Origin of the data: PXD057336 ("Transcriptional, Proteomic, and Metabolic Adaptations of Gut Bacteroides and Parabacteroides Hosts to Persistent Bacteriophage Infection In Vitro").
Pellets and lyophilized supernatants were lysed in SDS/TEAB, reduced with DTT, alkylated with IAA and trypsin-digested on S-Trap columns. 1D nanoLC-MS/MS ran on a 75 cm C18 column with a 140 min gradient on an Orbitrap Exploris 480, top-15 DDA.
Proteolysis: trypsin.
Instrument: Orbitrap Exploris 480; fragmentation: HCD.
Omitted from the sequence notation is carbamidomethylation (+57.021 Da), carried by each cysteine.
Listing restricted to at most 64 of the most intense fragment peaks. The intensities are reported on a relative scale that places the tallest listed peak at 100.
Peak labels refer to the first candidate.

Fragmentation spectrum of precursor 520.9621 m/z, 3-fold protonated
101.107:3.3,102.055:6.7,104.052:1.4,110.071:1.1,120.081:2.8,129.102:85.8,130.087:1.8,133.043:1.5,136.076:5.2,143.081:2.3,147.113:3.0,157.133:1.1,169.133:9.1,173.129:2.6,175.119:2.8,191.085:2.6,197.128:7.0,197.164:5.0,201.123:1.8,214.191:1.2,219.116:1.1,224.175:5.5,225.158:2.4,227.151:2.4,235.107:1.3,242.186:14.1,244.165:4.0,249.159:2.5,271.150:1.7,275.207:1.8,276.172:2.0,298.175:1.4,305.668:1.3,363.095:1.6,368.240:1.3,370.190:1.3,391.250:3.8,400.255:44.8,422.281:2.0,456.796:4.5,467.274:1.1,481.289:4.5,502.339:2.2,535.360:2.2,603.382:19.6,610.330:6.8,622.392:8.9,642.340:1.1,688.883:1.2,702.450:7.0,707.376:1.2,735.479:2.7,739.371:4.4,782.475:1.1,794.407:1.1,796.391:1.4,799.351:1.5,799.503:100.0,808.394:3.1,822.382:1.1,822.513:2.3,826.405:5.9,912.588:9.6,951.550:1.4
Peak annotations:
- imm(K), 101.107
- imm(E), 102.055
- imm(F), 120.081
- y1-H2O+, 129.102
- y1-NH3+, 130.087
- y1+, 147.113
- b2+, 271.150
- y2+, 275.207
- b5++, 305.668
- y6++, 368.240
- b6++, 370.190
- y3+, 422.281
- y8-H2O++, 467.274
- b4+, 481.289
- y4+, 535.360
- b5+, 610.330
- y5+, 622.392
- y6+, 735.479
- b6+, 739.371
- b7-H2O+, 808.394
- y7+, 822.513
- b7+, 826.405
- y8+, 951.550
Suggested sequence: NRPIEESLSLFKK
ID confidence: 90%
Next best: none in contention
PTMs: none; Mass error: -1.7 ppm; Intensity explained: 35%; Bond coverage: 10 of 12; Neutral mass: 1559.864 Da